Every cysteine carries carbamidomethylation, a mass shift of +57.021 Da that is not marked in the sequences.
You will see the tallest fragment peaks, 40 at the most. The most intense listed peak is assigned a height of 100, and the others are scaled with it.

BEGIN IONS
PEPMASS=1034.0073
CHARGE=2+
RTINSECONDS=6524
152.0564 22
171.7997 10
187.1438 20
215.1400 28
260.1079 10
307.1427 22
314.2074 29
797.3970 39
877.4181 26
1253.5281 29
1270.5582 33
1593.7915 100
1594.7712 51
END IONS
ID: TIVCPLIQNDGCYLLCK
Chance of being right: 90%
Could also be: -
Modified residues: only the fixed ones | Chemical formula: C89H147N23O27S3 | Monoisotopic mass: 2065.9999 Da | Mass error: +0.1 ppm | Intensity explained: 80% | Bond coverage: 5 of 16 | Stretches of unproven order: T1-I2, P5-I7, Q8-L15, C16-K17
Ions assigned:
mz,ion
187.1438,a2
215.1400,b2
260.1079,VC internal
307.1427,y2
314.2074,b3
797.3970,y13++
877.4181,y14++
1253.5281,y10-NH3
1270.5582,y10
1593.7915,y13

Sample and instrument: The biological material was derived from Salmonella enterica subsp. enterica serovar Typhimurium str. 14028S. Sample details: strain: 14028s (NCTC 12023); genotype: wild type; material: whole cell lysate; treatment: growth temperature 20 °C; medium: LB medium. The protease here was trypsin. Measurements were performed with Q Exactive as the instrument.